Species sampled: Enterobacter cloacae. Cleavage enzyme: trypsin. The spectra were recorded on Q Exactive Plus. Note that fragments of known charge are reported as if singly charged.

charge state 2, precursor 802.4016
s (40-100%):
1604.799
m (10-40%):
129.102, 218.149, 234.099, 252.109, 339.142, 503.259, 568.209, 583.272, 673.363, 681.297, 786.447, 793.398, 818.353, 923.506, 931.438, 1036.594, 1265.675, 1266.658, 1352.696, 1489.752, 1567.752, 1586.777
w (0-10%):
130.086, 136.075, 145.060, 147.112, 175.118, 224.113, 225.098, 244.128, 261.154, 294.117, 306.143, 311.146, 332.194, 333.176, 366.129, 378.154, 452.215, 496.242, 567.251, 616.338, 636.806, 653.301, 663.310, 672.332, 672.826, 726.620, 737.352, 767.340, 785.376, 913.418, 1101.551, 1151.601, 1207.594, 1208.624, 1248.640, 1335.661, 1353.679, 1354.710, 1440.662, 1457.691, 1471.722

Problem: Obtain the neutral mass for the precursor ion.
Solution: The neutral mass is 1602.789 Da, from (m/z − 1.00728) × 2.

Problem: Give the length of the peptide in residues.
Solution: 17 amino acid residues.

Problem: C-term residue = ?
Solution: K (lysine).

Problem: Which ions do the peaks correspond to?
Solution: y1 = 147.112, y2 = 261.154, y3 = 332.194, y5 = 503.259, y6 = 616.338, y7 = 673.363, y8 = 786.447, y9 = 923.506, y10 = 1036.594, y11 = 1151.601, y12 = 1208.624, y13 = 1265.675, y14 = 1352.696, y15 = 1489.752, b3 = 252.109, b4 = 339.142, b7 = 568.209, b8 = 681.297, b9 = 818.353, b10 = 931.438, b12 = 1101.551, b14 2+ = 636.806, b15 2+ = 672.332, b16 = 1457.691, y1-H2O = 129.102, y1-NH3 = 130.086, y2-NH3 = 244.128, y13-NH3 = 1248.640, y14-NH3 = 1335.661, y15-H2O = 1471.722, b3-H2O = 234.099, b5-H2O = 378.154, b10-H2O = 913.418, b15-H2O 2+ = 663.310, b16-NH3 = 1440.662, a3 = 224.113, a4 = 311.146, a8 = 653.301, p-H2O 2+ = 793.398, SG internal = 145.060, HS internal = 225.098

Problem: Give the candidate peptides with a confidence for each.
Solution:
- GGHSGGDIHLGLGNANK [firm, 99%]

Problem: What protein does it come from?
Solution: Cytosol non-specific dipeptidase (WP5S18C02_10140, A0A6S5JR56), residues 213 to 229 (not unique: other genes encoding it, 8).

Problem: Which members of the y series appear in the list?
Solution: y1, y2, y3, y5, y6, y7, y8, y9, y10, y11, y12, y13, y14 and y15.

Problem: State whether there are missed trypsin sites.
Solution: None were missed.

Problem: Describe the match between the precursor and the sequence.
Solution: The computed m/z is 802.4004; the error is therefore +1.5 ppm.